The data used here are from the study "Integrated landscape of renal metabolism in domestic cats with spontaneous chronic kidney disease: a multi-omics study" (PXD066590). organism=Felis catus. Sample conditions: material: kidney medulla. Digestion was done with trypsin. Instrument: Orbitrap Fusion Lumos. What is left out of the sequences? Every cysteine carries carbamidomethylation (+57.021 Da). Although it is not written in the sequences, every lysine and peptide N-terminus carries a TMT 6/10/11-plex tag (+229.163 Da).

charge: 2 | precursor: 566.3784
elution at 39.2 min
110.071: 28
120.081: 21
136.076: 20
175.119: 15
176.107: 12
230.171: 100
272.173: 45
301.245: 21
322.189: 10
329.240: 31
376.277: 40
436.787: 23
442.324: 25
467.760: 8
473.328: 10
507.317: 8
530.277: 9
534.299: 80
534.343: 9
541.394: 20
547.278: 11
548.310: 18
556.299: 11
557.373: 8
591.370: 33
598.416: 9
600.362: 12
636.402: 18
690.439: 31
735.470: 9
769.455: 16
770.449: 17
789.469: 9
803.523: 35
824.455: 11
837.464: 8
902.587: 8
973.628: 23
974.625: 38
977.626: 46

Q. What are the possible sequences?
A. {"VLVGGTK": 0.99}

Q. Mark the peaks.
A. 230.17 (whole tag) | 301.25 (a1) | 329.24 (b1) | 376.28 (y1) | 442.32 (b2) | 534.34 (y3) | 541.39 (b3) | 557.37 (p-H2O 2+) | 591.37 (y4) | 598.42 (b4) | 690.44 (y5) | 803.52 (y6)

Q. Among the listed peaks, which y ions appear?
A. y1, y3, y4, y5 and y6.

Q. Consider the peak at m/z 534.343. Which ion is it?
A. Ion y3 is the peak at m/z 534.343: the last 3 residues (GTK), charge 1+.

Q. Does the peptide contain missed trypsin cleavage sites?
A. Zero missed sites.